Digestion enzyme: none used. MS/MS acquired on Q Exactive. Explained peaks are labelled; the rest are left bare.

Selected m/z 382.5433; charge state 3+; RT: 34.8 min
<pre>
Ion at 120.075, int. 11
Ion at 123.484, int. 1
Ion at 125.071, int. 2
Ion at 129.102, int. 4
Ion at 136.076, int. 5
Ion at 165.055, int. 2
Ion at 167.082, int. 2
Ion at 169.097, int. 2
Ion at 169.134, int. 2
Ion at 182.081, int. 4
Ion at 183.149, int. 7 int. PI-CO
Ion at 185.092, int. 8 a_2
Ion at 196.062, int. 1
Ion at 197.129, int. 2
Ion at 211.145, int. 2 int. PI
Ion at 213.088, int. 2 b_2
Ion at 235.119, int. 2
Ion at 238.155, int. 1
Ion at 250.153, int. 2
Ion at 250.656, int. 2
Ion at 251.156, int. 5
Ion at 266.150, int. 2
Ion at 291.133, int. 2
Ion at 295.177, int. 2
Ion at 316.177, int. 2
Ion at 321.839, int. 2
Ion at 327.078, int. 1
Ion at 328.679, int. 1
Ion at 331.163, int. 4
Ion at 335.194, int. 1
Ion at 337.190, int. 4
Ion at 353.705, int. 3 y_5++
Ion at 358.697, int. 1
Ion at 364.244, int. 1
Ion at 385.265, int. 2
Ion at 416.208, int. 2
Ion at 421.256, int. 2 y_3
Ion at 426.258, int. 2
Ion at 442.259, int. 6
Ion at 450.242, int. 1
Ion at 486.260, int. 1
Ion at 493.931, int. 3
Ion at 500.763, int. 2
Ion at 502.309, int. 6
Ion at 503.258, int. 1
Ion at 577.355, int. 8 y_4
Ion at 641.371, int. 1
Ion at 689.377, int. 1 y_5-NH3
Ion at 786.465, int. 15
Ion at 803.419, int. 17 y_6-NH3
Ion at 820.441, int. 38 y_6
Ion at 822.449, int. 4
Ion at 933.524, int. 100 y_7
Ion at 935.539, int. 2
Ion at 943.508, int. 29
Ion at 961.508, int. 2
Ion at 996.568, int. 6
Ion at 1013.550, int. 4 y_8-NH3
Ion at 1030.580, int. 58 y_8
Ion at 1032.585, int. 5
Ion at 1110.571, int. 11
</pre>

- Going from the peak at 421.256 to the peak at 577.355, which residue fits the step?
  Peak-to-peak difference 156.099; matches arginine (R), residue mass 156.101.

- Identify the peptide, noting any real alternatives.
  DPINERRVF
P(correct): 99%
Next best: none

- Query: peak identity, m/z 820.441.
  The ion y_6 gives the peak at m/z 820.441; it corresponds to the last 6 residues (NERRVF), charge 1+.

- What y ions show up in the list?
  y3, y4, y5, y6, y7 and y8.

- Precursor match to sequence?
  Error +8.0 ppm vs. calculated m/z 382.5402.

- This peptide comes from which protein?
  Structural maintenance of chromosomes protein 5 (SMC5, Q8IY18), residues 1026 to 1034.